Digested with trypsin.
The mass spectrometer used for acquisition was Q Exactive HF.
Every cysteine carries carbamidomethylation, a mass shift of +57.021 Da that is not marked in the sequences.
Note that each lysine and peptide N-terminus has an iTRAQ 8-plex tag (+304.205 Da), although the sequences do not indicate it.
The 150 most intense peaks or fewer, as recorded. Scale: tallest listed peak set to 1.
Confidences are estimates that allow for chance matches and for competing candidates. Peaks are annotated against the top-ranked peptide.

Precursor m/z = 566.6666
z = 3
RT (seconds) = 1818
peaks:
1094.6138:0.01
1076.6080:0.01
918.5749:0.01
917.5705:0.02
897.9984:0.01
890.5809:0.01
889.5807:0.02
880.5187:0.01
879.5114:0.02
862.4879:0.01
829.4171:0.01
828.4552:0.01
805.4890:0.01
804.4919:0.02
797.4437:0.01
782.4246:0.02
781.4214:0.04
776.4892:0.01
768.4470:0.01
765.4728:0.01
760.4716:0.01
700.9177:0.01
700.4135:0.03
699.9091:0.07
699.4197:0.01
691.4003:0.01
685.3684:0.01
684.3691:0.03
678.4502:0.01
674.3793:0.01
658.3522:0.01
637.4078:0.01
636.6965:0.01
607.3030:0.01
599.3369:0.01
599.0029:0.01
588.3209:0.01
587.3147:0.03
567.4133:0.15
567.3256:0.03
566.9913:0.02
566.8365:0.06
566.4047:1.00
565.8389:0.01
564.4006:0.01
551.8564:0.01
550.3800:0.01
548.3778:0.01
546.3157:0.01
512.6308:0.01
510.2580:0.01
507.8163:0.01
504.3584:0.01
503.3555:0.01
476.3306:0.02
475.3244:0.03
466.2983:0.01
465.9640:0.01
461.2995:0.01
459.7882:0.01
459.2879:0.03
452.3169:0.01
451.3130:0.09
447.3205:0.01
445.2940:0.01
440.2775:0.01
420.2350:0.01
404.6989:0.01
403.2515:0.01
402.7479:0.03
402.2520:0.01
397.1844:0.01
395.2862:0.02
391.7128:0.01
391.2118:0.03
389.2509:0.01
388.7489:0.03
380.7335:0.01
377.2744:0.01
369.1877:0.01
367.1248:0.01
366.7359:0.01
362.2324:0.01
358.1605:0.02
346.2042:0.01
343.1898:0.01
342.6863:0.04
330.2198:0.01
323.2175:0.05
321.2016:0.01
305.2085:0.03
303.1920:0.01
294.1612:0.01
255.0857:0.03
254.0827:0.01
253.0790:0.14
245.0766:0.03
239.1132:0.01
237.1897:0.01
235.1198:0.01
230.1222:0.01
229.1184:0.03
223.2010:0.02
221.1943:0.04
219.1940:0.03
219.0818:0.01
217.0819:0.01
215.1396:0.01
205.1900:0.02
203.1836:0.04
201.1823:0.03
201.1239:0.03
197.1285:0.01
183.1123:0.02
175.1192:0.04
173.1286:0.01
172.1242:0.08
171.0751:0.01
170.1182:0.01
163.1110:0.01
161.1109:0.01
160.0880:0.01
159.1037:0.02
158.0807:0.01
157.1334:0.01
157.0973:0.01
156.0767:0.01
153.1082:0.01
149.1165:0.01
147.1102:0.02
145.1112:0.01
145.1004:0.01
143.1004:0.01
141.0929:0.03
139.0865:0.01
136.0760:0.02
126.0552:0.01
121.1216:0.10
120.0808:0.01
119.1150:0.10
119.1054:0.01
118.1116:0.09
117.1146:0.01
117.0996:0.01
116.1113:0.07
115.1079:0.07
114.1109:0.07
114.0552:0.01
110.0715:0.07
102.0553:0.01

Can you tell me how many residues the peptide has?
Number of residues: 12.

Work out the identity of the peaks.
175.1192	y1
587.3147	y5
294.1612	y5++
684.3691	y6
342.6863	y6++
781.4214	y7
391.2118	y7++
691.4003	b3
346.2042	b3++
804.4919	b4
402.7479	b4++
917.5705	b5
459.2879	b5++
507.8163	b6++
546.3157	y10-NH3++
674.3793	b3-NH3
776.4892	a4
889.5807	a5
102.0553	imm. E
114.1109	reporter ion
115.1079	reporter ion
116.1113	reporter ion
117.1146	reporter ion
118.1116	reporter ion
119.1054	reporter ion
119.1150	reporter ion
121.1216	reporter ion
343.1898	y6++ isotope
391.7128	y7++ isotope
403.2515	b4++ isotope
459.7882	b5++ isotope
588.3209	y5 isotope
685.3684	y6 isotope
782.4246	y7 isotope
805.4890	b4 isotope
890.5809	a5 isotope
918.5749	b5 isotope

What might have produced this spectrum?
RETIIPPPTVDR (high, 98%)

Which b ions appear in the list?
b3, b4, b5 and b6.

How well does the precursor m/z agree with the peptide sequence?
The calculated m/z comes out at 566.6666, for an error of +0.1 ppm.

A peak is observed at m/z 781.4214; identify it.
Ion: y7. m/z: 781.4214. Corresponds to the last 7 residues (PPPTVDR), charge 1+.